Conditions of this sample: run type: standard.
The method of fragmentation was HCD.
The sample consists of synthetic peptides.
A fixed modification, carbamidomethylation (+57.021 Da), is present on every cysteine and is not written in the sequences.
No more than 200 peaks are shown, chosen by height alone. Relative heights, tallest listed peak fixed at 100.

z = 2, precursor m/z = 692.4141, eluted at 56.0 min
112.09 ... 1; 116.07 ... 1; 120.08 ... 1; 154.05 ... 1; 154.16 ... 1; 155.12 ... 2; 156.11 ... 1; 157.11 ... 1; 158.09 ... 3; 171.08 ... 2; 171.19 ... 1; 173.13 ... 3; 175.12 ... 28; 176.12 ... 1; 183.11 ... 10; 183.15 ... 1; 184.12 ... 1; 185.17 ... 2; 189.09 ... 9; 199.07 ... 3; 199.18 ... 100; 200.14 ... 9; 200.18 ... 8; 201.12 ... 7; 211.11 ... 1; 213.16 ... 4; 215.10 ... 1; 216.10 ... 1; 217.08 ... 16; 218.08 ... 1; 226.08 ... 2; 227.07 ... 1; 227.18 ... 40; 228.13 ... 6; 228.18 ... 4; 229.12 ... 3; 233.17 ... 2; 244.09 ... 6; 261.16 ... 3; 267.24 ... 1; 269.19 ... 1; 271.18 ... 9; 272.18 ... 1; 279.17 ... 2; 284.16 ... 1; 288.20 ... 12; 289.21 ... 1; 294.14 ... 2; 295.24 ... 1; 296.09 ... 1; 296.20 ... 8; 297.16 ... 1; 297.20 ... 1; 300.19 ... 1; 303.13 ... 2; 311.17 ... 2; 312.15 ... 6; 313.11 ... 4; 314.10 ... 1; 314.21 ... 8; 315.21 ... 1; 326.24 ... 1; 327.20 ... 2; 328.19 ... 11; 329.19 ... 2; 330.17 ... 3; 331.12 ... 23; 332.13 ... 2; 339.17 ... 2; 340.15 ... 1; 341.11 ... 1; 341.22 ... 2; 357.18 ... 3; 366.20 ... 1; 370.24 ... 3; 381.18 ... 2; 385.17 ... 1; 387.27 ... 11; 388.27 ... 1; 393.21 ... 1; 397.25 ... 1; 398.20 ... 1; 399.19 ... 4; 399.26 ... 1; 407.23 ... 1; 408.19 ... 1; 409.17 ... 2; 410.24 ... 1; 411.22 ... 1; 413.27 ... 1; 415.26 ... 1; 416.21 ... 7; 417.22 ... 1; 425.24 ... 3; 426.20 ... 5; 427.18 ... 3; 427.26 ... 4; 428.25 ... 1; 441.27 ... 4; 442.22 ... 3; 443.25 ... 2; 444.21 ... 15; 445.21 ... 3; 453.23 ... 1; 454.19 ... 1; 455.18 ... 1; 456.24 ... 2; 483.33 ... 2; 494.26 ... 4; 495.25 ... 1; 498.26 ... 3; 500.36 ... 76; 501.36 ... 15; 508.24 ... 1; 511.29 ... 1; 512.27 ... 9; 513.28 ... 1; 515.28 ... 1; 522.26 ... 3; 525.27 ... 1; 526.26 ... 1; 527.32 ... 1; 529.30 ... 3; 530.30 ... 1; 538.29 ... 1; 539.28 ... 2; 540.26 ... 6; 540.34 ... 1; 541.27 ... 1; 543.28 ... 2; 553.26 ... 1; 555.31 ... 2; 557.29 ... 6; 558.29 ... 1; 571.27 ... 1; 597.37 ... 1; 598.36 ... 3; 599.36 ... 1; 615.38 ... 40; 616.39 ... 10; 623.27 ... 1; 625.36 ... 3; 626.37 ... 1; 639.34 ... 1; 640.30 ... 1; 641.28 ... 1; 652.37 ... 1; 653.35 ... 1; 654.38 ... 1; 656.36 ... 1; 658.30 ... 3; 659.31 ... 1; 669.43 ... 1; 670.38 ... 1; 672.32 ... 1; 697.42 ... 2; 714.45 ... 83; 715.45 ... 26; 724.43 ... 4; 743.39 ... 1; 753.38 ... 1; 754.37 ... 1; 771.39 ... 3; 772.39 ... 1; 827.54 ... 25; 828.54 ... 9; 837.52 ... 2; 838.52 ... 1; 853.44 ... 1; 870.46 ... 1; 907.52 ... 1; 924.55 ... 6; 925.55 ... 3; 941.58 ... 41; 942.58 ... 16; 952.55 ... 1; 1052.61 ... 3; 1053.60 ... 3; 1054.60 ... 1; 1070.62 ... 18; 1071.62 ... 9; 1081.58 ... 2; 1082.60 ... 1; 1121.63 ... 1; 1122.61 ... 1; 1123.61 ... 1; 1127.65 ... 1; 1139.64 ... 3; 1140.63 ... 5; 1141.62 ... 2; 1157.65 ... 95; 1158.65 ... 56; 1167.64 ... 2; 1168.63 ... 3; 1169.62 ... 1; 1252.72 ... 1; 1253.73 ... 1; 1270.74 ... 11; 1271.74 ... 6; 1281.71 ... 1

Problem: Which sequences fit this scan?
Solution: ILSENIVDLVLR - high

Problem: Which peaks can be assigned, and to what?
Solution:
112.09 R-NH3 immonium
157.11 y1-H2O
158.09 y1-NH3
173.13 int LS-CO
175.12 y1
176.12 y1 isotope
183.11 int LS-H2O
184.12 int LS-H2O isotope
185.17 int IV-CO
189.09 int SE-CO
199.07 int SE-H2O
199.18 a2
200.14 int NI-CO
200.18 a2 isotope
201.12 int LS
213.16 int IV
215.10 int VD
216.10 int EN-CO
217.08 int SE
218.08 int SE isotope
226.08 int EN-H2O
227.18 b2
228.13 int NI
228.18 b2 isotope
229.12 int DL
244.09 int EN
271.18 y2-NH3
272.18 y2-NH3 isotope
288.20 y2
289.21 y2 isotope
296.20 b3-H2O
297.20 b3-H2O isotope
312.15 int LSE-H2O
313.11 int SEN-H2O
314.21 b3
315.21 b3 isotope
326.24 int LVL
327.20 int NIV
328.19 int IVD
329.19 int IVD isotope
330.17 int LSE
331.12 int SEN
332.13 int SEN isotope
339.17 int ENI-H2O
357.18 int ENI
370.24 y3-NH3
387.27 y3
388.27 y3 isotope
415.26 a4
425.24 b4-H2O
427.26 int VDLV
428.25 int VDLV isotope
441.27 int IVDL
443.25 b4
444.21 int LSEN
445.21 int LSEN isotope
456.24 int ENIV
483.33 y4-NH3
500.36 y4
501.36 y4 isotope
529.30 a5
539.28 b5-H2O
540.26 b5-NH3
541.27 b5-NH3 isotope
557.29 b5
597.37 y5-H2O
598.36 y5-NH3
599.36 y5-NH3 isotope
615.38 y5
616.39 y5 isotope
652.37 b6-H2O
653.35 b6-NH3
670.38 b6
697.42 y6-NH3
714.45 y6
715.45 y6 isotope
827.54 y7
828.54 y7 isotope
924.55 y8-NH3
925.55 y8-NH3 isotope
941.58 y8
942.58 y8 isotope
1052.61 y9-H2O
1053.60 y9-NH3
1054.60 y9-NH3 isotope
1070.62 y9
1071.62 y9 isotope
1139.64 y10-H2O
1140.63 y10-NH3
1157.65 y10
1158.65 y10 isotope
1252.72 y11-H2O
1253.73 y11-H2O isotope
1270.74 y11
1271.74 y11 isotope

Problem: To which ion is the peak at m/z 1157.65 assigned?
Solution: m/z 1157.65 represents y10, namely the last 10 residues (SENIVDLVLR), charge 1+.

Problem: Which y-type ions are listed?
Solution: y1, y2, y3, y4, y5, y6, y7, y8, y9, y10 and y11.

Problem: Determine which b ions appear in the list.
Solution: b2, b3, b4, b5 and b6.

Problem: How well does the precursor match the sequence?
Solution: Theoretical m/z 692.4139; mass error +0.2 ppm.